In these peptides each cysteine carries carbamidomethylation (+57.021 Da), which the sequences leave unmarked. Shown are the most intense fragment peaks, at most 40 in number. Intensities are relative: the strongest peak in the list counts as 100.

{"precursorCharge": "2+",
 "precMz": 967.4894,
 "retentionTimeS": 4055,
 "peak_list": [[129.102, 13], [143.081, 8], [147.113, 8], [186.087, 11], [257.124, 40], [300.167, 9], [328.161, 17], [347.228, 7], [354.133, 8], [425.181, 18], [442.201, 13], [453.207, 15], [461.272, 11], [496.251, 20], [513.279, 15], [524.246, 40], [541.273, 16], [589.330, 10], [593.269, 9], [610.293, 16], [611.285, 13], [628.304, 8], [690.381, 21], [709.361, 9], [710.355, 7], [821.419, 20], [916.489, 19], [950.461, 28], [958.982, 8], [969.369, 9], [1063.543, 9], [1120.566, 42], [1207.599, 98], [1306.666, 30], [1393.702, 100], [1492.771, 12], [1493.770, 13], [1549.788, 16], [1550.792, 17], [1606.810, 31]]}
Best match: AANAGGVSVSGLEMTQNSIK, 0.99
Monoisotopic mass: 1932.9575 Da; Precursor error: +3.5 ppm; Explained intensity: 87%; Bond coverage: 17 of 19; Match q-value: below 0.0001; Measured neutral mass: 1932.964 Da; Order not fixed by the main ion series: S18-I19
Annotated peaks: 129.102 = y1-H2O, 143.081 = b2, 147.113 = y1, 186.087 = AN internal, 257.124 = b3, 300.167 = a4, 328.161 = b4, 347.228 = y3, 425.181 = b6-NH3, 442.201 = b6, 461.272 = y4, 513.279 = a7, 524.246 = b7-NH3, 541.273 = b7, 589.330 = y5, 610.293 = b8-H2O, 628.304 = b8, 690.381 = y6, 709.361 = b9-H2O, 821.419 = y7, 950.461 = y8, 1063.543 = y9, 1120.566 = y10, 1207.599 = y11, 1306.666 = y12, 1393.702 = y13, 1492.771 = y14, 1493.770 = y14 13C, 1549.788 = y15, 1550.792 = y15 13C, 1606.810 = y16

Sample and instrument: Pellets and lyophilized supernatants were lysed in SDS/TEAB, reduced with DTT, alkylated with IAA and trypsin-digested on S-Trap columns. 1D nanoLC-MS/MS ran on a 75 cm C18 column with a 140 min gradient on an Orbitrap Exploris 480, top-15 DDA. The proteins had been digested by trypsin. Spectra from Orbitrap Exploris 480, fragmentation method HCD.